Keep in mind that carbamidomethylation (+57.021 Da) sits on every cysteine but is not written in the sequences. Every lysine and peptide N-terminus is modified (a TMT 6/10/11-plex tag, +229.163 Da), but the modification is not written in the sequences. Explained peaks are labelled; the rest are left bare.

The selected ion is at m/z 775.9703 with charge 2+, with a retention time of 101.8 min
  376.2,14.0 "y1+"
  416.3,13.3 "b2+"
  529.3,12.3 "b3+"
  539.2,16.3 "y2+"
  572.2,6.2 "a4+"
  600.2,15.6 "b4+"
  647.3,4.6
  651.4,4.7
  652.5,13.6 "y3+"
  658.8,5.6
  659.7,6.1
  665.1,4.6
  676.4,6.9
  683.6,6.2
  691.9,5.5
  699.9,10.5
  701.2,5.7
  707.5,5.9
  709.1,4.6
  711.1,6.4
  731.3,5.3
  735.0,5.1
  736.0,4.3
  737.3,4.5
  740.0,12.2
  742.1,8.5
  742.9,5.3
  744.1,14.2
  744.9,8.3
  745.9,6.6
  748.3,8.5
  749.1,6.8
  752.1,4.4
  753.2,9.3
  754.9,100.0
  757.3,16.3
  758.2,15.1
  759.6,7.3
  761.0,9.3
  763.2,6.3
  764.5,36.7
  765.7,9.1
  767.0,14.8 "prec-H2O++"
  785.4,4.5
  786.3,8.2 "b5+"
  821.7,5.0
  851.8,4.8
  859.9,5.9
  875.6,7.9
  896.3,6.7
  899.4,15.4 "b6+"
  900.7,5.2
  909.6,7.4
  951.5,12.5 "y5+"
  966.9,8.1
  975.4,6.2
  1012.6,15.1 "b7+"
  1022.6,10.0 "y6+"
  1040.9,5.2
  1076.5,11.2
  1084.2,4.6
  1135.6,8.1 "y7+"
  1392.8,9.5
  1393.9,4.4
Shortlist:
  GELAWIIYK - confident
Modified residues: only the fixed ones
Precursor error: -0.9 ppm
Backbone bonds with an ion: 7 of 8
Organism: Homo sapiens
Order taken from the database: G1-E2

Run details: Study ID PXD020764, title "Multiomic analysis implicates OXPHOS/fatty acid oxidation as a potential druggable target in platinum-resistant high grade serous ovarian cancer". Sample organism: Homo sapiens. Enzymatic digestion was performed using trypsin. Spectra were recorded on Orbitrap Fusion using CID fragmentation. Fragments were measured at unit resolution, so match them within 0.5 m/z.